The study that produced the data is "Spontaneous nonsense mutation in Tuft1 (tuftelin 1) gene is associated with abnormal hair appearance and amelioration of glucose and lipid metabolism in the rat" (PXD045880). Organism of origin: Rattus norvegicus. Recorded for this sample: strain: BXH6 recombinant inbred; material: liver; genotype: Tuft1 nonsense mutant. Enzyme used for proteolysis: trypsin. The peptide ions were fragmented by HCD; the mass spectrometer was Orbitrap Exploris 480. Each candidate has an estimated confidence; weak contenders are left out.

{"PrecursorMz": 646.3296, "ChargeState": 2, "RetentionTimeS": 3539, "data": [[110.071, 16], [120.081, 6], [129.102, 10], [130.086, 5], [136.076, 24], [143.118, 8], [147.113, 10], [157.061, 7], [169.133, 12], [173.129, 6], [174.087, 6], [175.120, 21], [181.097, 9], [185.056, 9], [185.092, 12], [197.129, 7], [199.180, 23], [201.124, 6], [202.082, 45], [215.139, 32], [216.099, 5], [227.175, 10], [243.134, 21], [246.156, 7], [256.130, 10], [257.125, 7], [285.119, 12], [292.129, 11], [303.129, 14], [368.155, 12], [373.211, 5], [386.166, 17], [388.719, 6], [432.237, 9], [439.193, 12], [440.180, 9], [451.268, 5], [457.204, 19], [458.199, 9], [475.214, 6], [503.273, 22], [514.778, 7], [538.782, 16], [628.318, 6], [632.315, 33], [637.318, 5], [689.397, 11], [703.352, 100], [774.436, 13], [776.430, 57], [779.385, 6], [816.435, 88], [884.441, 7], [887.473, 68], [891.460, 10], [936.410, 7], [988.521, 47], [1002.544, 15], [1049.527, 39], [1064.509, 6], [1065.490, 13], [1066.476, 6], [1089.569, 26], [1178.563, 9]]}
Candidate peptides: {"LEGTDPEVLYR": "near certain, 99%"}
Modified residues: none | Chemical formula: C57H90N14O20 | Calculated monoisotopic mass: 1290.6456 Da | Error: -0.7 ppm | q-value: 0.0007 | From protein: E3 ubiquitin-protein ligase HECTD3 (Hectd3, F1LVZ9) | Protein positions: 396-406 | Measured neutral mass: 1290.645 Da
Marked peaks: 175.120: y_1, 451.268: y_3, 776.430: y_6, 388.719: y_6^2, 891.460: y_7, 1049.527: y_9, 1178.563: y_10, 243.134: b_2, 215.139: a_2, 637.318: p-H2O^2, 136.076: Y immonium